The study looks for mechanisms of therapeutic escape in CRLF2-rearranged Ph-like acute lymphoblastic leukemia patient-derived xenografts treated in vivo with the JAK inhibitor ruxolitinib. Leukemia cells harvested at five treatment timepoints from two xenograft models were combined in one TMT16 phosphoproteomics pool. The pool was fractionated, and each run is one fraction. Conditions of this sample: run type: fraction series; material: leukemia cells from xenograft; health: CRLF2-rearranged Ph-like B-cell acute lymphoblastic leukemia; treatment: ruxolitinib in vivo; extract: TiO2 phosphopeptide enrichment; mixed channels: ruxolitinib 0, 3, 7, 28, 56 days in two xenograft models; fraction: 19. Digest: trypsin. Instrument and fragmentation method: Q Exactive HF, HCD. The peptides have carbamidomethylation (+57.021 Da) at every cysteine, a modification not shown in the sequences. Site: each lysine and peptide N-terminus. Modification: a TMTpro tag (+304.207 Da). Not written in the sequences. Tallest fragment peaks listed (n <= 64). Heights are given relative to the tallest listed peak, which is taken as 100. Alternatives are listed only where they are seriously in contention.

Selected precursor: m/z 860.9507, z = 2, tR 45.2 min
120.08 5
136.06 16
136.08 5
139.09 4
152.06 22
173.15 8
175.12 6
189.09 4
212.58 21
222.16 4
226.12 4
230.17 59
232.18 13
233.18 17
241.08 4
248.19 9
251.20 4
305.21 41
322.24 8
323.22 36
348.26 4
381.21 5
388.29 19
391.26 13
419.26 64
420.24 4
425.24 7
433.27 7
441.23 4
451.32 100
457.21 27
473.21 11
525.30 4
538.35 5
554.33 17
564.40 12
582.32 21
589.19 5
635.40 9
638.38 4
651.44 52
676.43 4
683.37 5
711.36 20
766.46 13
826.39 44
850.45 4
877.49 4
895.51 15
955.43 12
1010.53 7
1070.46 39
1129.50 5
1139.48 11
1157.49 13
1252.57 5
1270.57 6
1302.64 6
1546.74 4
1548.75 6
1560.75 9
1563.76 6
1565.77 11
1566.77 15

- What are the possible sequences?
  NYEDEDSLK, probability 0.99

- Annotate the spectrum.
  imm Y at 136.08; intact tag at 305.21; a1 at 391.26; b1 at 419.26; y1 at 451.32; a2 at 554.33; y2 at 564.40; b2 at 582.32; y3 at 651.44; a3 at 683.37; b3 at 711.36; y4 at 766.46; b4 at 826.39; y5-H2O at 877.49; y5 at 895.51; b5 at 955.43; y6 at 1010.53; b6 at 1070.46; a7 at 1129.50; b7-H2O at 1139.48; b7 at 1157.49; b8-H2O at 1252.57; b8 at 1270.57; y8 at 1302.64

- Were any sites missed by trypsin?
  Count: 0.

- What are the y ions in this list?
  y1, y2, y3, y4, y5, y6 and y8.

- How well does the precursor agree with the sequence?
  Calc. m/z 860.9479, error +3.3 ppm.

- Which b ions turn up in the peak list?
  b1, b2, b3, b4, b5, b6, b7 and b8.